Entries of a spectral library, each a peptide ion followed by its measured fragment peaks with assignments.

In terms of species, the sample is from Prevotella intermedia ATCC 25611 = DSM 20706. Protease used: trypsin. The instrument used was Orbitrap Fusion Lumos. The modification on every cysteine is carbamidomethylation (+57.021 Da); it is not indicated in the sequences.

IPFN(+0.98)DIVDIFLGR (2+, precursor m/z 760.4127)
[94.389, 476]
[96.073, 483]
[96.527, 495]
[97.856, 540]
[110.072, 794]
[120.081, 2292] "imm. F"
[131.894, 682]
[133.086, 2173]
[134.985, 798]
[136.076, 1477]
[139.360, 820]
[151.046, 772]
[173.265, 811]
[175.118, 983] "y1"
[177.112, 845]
[181.928, 831]
[182.061, 848]
[183.149, 2489] "a2"
[211.144, 2253] "b2"
[217.134, 2866] "internal PF-CO"
[217.193, 787]
[245.129, 2368] "internal PF"
[250.119, 1218]
[360.155, 1621] "internal PFN(+0.98)"
[364.235, 905]
[475.183, 2161] "internal PFN(+0.98)D"
[605.378, 2568] "y5"
[696.249, 1072]
[703.870, 4924] "y12++"
[720.404, 1411] "y6"
[819.472, 3467] "y7"
[932.559, 4216] "y8"
[1047.582, 2256] "y9"
[1162.611, 10000] "y10"
[1309.681, 6255] "y11"
[1389.731, 1260]
[1398.012, 1202]
[1479.961, 1087]
Match confidence: 99%

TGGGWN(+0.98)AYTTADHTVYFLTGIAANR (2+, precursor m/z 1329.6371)
[159.092, 1520] "imm. W"
[175.119, 1691] "y1"
[216.098, 795] "b3"
[261.123, 713]
[273.121, 837] "b4"
[289.162, 1147] "y2"
[342.141, 790]
[360.153, 1279]
[360.200, 1332] "y3"
[431.204, 2042] "a5"
[431.236, 4460] "y4"
[445.243, 1057]
[459.199, 1220] "b5"
[516.320, 836]
[544.319, 1187] "y5"
[556.218, 1046] "b6-H2O"
[589.299, 890]
[601.343, 3923] "y6"
[617.269, 871] "a7"
[627.254, 1659] "b7-H2O"
[630.421, 977]
[645.265, 1492] "b7"
[702.390, 6382] "y7"
[790.323, 1016] "b8-H2O"
[793.485, 682]
[808.329, 933] "b8"
[815.474, 4326] "y8"
[925.973, 974] "y17++"
[961.573, 4685]
[962.548, 6416] "y9"
[998.499, 859] "y18-H2O++"
[1007.508, 1724] "y18++"
[1034.021, 1670] "y19-H2O++"
[1043.025, 5132] "y19++"
[1060.641, 954]
[1091.533, 1179] "y20-H2O++"
[1100.539, 3301] "y20++"
[1125.607, 10000] "y10"
[1222.590, 820]
[1224.675, 6323] "y11"
[1251.100, 953]
[1280.731, 735]
[1299.108, 739]
[1306.547, 931]
[1308.122, 916]
[1312.124, 665]
[1316.534, 722]
[1320.629, 1759] "precursor-H2O++"
[1321.128, 4111] "precursor-NH3++"
[1325.722, 7495] "y12"
[1333.548, 1655] "b13"
[1434.592, 1387] "b14"
[1445.764, 760] "y13-NH3"
[1447.661, 818]
[1462.780, 7505] "y13"
[1515.643, 757] "b15-H2O"
[1533.665, 1241] "b15"
[1577.807, 3625] "y14"
[1643.791, 3298]
[1648.844, 2937] "y15"
[1696.720, 1008] "b16"
[1749.892, 3140] "y16"
[1813.895, 718]
[1850.940, 3042] "y17"
Match confidence: 99%